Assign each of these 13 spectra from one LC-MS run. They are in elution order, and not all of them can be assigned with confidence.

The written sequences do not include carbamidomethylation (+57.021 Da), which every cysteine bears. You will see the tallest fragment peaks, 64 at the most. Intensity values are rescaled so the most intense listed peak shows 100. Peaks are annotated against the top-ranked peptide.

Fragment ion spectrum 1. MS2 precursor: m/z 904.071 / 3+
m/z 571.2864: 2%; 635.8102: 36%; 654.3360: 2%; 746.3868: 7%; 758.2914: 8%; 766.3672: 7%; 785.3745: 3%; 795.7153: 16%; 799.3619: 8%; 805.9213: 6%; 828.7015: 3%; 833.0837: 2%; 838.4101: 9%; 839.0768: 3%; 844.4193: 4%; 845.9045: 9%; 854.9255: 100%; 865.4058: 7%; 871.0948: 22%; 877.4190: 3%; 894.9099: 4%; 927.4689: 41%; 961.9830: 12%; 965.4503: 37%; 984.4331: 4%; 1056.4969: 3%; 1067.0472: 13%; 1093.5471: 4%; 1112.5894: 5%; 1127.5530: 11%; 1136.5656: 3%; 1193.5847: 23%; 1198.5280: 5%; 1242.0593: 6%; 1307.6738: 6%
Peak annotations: 654.34 y12++ | 758.29 b14++ | 927.47 y18++ | 961.98 y19-H3PO4++ | 965.45 y9 | 1067.05 y21-H3PO4++ | 1093.55 y10 | 1307.67 y12
Best hit: HSSS[Phospho]PLS[Phospho]PGGPTHLTKPTTTSSSER selected as M+1 [about even]; alternatively HS[Phospho]SSPLS[Phospho]PGGPTHLTKPTTTSSSER selected as M+1 [less likely]; alternatively HSS[Phospho]SPLS[Phospho]PGGPTHLTKPTTTSSSER selected as M+1 [less likely]
Neutral mass: 2709.191 Da (M+1 peak)

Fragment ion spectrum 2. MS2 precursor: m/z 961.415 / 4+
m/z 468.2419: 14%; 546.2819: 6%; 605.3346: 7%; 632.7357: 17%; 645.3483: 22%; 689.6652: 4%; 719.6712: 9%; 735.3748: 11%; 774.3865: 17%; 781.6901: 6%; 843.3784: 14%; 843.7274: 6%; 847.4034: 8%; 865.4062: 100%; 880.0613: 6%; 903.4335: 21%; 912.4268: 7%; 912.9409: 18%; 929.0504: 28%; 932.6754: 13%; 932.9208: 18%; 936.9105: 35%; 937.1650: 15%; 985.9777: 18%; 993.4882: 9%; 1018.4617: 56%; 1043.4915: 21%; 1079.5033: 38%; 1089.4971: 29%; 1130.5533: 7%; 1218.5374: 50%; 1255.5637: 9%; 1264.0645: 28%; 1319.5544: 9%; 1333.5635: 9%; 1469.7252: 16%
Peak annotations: 546.28 b4 | 645.35 b5 | 774.39 b6 | 847.40 y8-H3PO4 | 903.43 b7 | 936.91 precursor-H3PO4++++ | 937.17 precursor-H3PO4++++ isotope | 1018.46 b8 | 1089.50 b9 | 1218.54 b10 | 1255.56 y22++ | 1264.06 y23-H3PO4++ | 1333.56 b11
Best hit: FRNQVEEDAEDSGEADDEEKPEIHKPGQN[Deamidated]S[Phospho]FSK [less likely]; alternatively FRNQVEEDAEDS[Phospho]GEADDEEKPEIHKPGQNSFSK selected as M+1 [less likely]; alternatively FRNQVEEDAEDSGEADDEEKPEIHKPGQNSFS[Phospho]K selected as M+1 [less likely]; alternatively FRNQVEEDAEDSGEADDEEKPEIHKPGQNS[Phospho]FSK selected as M+1 [less likely]
Neutral mass: 3841.631 Da

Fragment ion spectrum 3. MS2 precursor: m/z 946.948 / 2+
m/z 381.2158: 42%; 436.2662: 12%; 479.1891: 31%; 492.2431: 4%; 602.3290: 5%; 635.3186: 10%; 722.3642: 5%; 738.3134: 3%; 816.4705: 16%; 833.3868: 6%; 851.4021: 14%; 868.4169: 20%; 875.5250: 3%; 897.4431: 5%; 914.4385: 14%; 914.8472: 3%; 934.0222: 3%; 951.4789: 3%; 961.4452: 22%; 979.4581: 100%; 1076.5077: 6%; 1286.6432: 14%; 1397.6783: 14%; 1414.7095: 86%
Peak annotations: 381.22 y4-H3PO4 | 479.19 y4 | 635.32 b5 | 722.36 b6 | 816.47 y8-H3PO4 | 833.39 b7-H2O | 851.40 b7 | 914.44 y8 | 961.45 b8-H2O | 979.46 b8 | 1076.51 b9 | 1286.64 b11 | 1397.68 b12-NH3 | 1414.71 b12
Best hit: LQQQHSEQPPLQPS[Phospho]PV [highly likely]
Bond coverage: 7 of 15; Neutral mass: 1891.881 Da; Peptide ends: one end was not made by the enzyme; Order taken from the database: L1-H5, P10-L11, P13-V16

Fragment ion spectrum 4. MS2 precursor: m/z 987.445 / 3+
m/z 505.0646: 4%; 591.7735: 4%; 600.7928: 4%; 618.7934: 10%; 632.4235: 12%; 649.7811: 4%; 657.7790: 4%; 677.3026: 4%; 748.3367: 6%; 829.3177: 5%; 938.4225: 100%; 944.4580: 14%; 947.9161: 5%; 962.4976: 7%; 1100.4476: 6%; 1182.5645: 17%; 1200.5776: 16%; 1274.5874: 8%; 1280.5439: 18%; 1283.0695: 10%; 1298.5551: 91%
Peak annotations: 600.79 y11-H3PO4++ | 649.78 y11++ | 677.30 b6 | 748.34 b7 | 1100.45 y9 | 1200.58 y11-H3PO4 | 1280.54 y11-H2O | 1298.56 y11
Best hit: TLS[Phospho]PTPASATAPTSQGIPTSDEEST[Phospho]PKK selected as M+1 [less likely]; alternatively TLSPT[Phospho]PASATAPTSQGIPTSDEEST[Phospho]PKK selected as M+1 [less likely]; alternatively TLS[Phospho]PTPASATAPTSQGIPTSDEES[Phospho]TPKK selected as M+1 [less likely]
Neutral mass: 2959.313 Da (M+1 peak)

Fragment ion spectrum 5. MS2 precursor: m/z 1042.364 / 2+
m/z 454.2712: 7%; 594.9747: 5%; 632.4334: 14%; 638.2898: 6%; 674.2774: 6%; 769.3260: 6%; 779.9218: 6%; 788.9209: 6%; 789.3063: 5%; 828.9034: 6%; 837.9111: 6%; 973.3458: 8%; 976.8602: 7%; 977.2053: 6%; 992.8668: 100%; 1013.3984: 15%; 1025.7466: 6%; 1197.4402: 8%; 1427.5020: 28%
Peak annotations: 638.29 y5 | 674.28 b5 | 769.33 y6 | 789.31 b6 | 973.35 b8-H3PO4 | 1013.40 y8 | 1197.44 y10-H3PO4 | 1427.50 y12-H3PO4
Best hit: KDWEDDS[Phospho]DEDMSNFDR [highly likely]
Bond coverage: 5 of 15; Neutral mass: 2082.713 Da; Peptide ends: one end was not made by the enzyme; Order taken from the database: K1-D5, S7-D8, E9-D10, S12-R16

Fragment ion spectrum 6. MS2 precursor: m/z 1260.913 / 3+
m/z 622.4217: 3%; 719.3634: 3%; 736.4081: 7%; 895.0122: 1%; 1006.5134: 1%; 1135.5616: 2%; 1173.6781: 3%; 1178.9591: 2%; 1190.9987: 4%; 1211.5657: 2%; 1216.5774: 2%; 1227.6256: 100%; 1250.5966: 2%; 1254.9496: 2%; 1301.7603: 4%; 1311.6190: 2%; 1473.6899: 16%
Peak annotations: 719.36 y6 | 736.41 b6 | 895.01 b16++ | 1006.51 y9 | 1135.56 y10 | 1173.68 b10 | 1191.00 y22-H3PO4++ | 1216.58 b22-H3PO4++ | 1250.60 y11 | 1301.76 b11 | 1473.69 y27-H3PO4++
Best hit: KTQQLHPVLQKPSVFGNDS[Phospho]DDDDETSVSESLQR selected as M+1 [about even]; alternatively KTQQLHPVLQKPS[Phospho]VFGNDSDDDDETSVSESLQR selected as M+1 [less likely]
Neutral mass: 3779.717 Da (M+1 peak)

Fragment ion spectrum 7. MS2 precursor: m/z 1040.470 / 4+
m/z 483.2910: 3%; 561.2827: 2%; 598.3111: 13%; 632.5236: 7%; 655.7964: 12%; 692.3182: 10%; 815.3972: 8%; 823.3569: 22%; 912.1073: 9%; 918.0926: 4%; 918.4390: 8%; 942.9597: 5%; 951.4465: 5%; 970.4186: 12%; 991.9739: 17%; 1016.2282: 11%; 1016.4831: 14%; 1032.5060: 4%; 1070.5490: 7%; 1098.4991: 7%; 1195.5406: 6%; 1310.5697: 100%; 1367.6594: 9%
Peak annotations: 483.29 b5 | 598.31 b6 | 655.80 y11++ | 692.32 y6 | 823.36 y7 | 970.42 y8 | 1098.50 y9 | 1310.57 y11
Best hit: KPSGLN[Deamidated]GEAS[Phospho]KSQEMVHLVNKESSETPDQFMTADETR [about even]
Neutral mass: 4157.851 Da

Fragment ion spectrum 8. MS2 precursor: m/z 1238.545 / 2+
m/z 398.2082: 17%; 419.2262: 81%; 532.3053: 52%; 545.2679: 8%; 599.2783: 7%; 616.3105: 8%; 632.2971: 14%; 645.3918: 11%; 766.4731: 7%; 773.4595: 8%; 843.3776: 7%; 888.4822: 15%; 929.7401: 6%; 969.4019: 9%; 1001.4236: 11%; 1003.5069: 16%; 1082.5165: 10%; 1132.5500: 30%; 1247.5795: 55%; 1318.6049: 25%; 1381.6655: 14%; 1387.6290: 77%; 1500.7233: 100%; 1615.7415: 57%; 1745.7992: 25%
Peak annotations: 398.21 b4-H2O | 419.23 y4 | 532.31 y5 | 545.27 b5-H2O | 616.31 b6-H2O | 645.39 y6 | 773.46 y7 | 888.48 y8 | 1003.51 y9 | 1132.55 y10 | 1247.58 y11 | 1318.60 y12 | 1387.63 y13-H3PO4 | 1500.72 y14-H3PO4 | 1615.74 y15-H3PO4
Best hit: SQLSFAEDIS[Phospho]ADEDDQILSQGK [almost certain]
Bond coverage: 9 of 21; Neutral mass: 2475.075 Da; Peptide ends: one end was not made by the enzyme; Order taken from the database: S1-S10, S19-K22

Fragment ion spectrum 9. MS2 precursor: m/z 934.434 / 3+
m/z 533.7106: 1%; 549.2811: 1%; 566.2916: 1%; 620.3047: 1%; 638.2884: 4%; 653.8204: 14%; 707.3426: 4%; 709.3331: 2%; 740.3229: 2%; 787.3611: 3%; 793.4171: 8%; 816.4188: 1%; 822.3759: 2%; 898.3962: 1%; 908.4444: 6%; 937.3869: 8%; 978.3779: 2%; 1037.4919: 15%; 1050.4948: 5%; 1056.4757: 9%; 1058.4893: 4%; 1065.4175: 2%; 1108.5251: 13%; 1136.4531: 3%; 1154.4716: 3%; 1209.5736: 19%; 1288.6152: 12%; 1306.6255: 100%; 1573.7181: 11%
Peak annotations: 566.29 y4 | 653.82 y11++ | 793.42 y6 | 908.44 y7 | 1037.49 y8 | 1108.53 y9 | 1209.57 y10 | 1288.62 y11-H2O | 1306.63 y11
Best hit: YPS[Phospho]PPM[Oxidation]GSVSAPNLPTAEDNLEYVR selected as M+1 [less likely]; alternatively YPSPPM[Oxidation]GSVS[Phospho]APNLPTAEDNLEYVR selected as M+1 [less likely]; alternatively YPSPPMGS[Phospho]VSAP[Oxidation]NLPTAEDNLEYVR selected as M+1 [less likely]; alternatively YPSPPM[Oxidation]GS[Phospho]VSAPNLPTAEDNLEYVR selected as M+1 [less likely]
Neutral mass: 2800.280 Da (M+1 peak)

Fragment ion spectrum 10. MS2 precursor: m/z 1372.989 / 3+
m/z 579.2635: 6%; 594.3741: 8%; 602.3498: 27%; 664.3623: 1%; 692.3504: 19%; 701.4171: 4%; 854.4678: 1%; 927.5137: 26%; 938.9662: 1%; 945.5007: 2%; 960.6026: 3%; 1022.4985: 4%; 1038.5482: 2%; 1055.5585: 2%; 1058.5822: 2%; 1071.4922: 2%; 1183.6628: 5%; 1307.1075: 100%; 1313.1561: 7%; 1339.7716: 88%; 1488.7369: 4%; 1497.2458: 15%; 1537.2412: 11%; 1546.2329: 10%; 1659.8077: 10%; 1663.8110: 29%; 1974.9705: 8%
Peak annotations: 579.26 b5 | 594.37 b6-H3PO4 | 602.35 y6 | 692.35 b6 | 701.42 y7 | 927.51 y9 | 945.50 b9 | 960.60 b10-H3PO4 | 1022.50 y18-H3PO4++ | 1038.55 y10-NH3 | 1055.56 y10 | 1058.58 b10 | 1071.49 y18++ | 1183.66 y11 | 1537.24 y28-H3PO4++ | 1546.23 b28-H3PO4++ | 1663.81 y31-H3PO4++ | 1974.97 b19
Best hit: RAS[Phospho]AILPGVLGSETLSNEVFQES[Phospho]EEEKQPEVPSSLAK selected as M+1 [more likely than not]; alternatively RAS[Phospho]AILPGVLGS[Phospho]ETLSNEVFQESEEEKQPEVPSSLAK selected as M+1 [less likely]; alternatively RAS[Phospho]AILPGVLGSETLS[Phospho]NEVFQESEEEKQPEVPSSLAK selected as M+1 [less likely]
Neutral mass: 4115.945 Da (M+1 peak)

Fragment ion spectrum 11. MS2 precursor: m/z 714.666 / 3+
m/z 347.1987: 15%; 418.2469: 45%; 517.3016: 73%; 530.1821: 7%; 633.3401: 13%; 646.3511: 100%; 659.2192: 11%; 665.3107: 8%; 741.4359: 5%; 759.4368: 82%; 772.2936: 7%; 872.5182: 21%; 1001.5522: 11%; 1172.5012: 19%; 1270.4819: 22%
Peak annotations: 347.20 y3 | 418.25 y4 | 517.30 y5 | 646.35 y6 | 741.44 y7-H2O | 759.44 y7 | 872.52 y8 | 1001.55 y9 | 1172.50 b11-H3PO4 | 1270.48 b11
Best hit: S[Phospho]VDLVTDSDEEILEVATAR [about even]; alternatively SVDLVTDS[Phospho]DEEILEVATAR [less likely]; alternatively SVDLVT[Phospho]DSDEEILEVATAR [less likely]
Neutral mass: 2140.976 Da

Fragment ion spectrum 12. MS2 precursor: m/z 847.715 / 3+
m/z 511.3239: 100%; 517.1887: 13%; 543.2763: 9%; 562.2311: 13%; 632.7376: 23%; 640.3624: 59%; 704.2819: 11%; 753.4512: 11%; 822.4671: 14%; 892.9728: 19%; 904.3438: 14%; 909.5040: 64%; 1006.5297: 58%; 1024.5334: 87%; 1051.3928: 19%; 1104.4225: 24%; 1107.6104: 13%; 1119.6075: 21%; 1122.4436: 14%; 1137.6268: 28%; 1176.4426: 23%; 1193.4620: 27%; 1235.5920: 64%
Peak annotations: 511.32 y5 | 640.36 y6 | 753.45 y7 | 822.47 y8-H3PO4 | 904.34 b9-H2O | 909.50 y9-H3PO4 | 1024.53 y10-H3PO4 | 1051.39 b10 | 1104.42 b11-H2O | 1193.46 b12 | 1235.59 y11
Best hit: SMDDDSGLTEAALLDSS[Phospho]LEGPLPK [more likely than not]; alternatively SMDDDSGLTEAALLDS[Phospho]SLEGPLPK [less likely]
Neutral mass: 2540.123 Da

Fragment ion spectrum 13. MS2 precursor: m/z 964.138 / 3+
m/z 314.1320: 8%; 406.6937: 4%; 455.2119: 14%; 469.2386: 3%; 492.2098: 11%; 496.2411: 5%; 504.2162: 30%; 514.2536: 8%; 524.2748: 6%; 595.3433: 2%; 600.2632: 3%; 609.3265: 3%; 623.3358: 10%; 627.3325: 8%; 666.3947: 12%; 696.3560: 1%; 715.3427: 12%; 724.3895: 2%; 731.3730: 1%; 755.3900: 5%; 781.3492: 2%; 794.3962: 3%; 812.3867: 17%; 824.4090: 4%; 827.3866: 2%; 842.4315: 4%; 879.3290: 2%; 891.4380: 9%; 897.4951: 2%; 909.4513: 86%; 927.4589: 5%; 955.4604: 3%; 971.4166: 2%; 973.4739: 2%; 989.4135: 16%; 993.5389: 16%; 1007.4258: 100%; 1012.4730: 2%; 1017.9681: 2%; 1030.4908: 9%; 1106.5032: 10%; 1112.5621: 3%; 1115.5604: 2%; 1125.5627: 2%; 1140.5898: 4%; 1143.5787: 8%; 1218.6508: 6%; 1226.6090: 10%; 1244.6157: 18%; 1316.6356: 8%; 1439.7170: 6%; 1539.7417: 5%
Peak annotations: 496.24 b5-H2O | 514.25 b5 | 609.33 b6-H2O | 627.33 b6 | 755.39 b7 | 824.41 b8-H2O | 842.43 b8 | 955.46 b9-H2O | 973.47 b9 | 1012.47 b10-H2O | 1030.49 b10 | 1125.56 b11-H2O | 1143.58 b11 | 1226.61 b12-H2O | 1244.62 b12 | 1539.74 b15-H3PO4
Best hit: EAEALLQSMGLTPES[Phospho]PIVPPPM[Oxidation]SPSSK selected as M+1 [about even]; alternatively EAEALLQSMGLTPESPIVPPPM[Oxidation]S[Phospho]PSSK selected as M+1 [less likely]; alternatively EAEALLQSMGLTPESPIVPPPM[Oxidation]SPSS[Phospho]K selected as M+1 [less likely]; alternatively EAEALLQSMGLTPESPIVPPPM[Oxidation]SPS[Phospho]SK selected as M+1 [less likely]
Neutral mass: 2889.392 Da (M+1 peak)

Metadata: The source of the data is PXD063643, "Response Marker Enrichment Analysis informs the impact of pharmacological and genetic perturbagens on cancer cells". The specimen is from Homo sapiens. Enzyme used for proteolysis: trypsin. The mass spectrometer used for acquisition was Q Exactive.